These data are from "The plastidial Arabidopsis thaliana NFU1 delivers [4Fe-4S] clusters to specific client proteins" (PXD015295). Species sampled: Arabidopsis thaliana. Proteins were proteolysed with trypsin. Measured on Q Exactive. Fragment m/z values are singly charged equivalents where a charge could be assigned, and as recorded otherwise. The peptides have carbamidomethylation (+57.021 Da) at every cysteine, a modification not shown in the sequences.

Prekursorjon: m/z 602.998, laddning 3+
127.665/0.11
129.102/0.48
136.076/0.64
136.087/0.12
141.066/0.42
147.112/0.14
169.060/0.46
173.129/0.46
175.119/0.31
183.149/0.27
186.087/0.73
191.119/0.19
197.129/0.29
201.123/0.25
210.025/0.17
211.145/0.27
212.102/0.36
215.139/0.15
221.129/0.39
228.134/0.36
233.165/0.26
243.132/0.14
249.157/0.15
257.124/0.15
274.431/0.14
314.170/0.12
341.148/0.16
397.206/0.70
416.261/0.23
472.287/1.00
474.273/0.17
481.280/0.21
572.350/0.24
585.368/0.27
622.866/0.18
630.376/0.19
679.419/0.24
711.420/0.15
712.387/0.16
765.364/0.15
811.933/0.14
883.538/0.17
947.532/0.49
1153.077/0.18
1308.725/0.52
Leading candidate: ANAELTFLSM(ox)KLPISR (confidence 99%)
Modifications: oxidation on M10
Elemental formula: C80H135N21O24S
Calculated monoisotopic mass: 1805.9710 Da
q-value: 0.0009
Order not shown by the fragments: A1-N2, T6-L8, S9-K11, P13-S15
Marked peaks: 175.119 -> y1 | 472.287 -> y4 | 585.368 -> y5 | 947.532 -> y8 | 474.273 -> y8(2+) | 1308.725 -> y11 | 711.420 -> y12(2+) | 186.087 -> b2 | 257.124 -> b3 | 228.134 -> y4-NH3(2+) | 883.538 -> y8-CH4SO | 169.060 -> b2-NH3 | 314.170 -> int AEL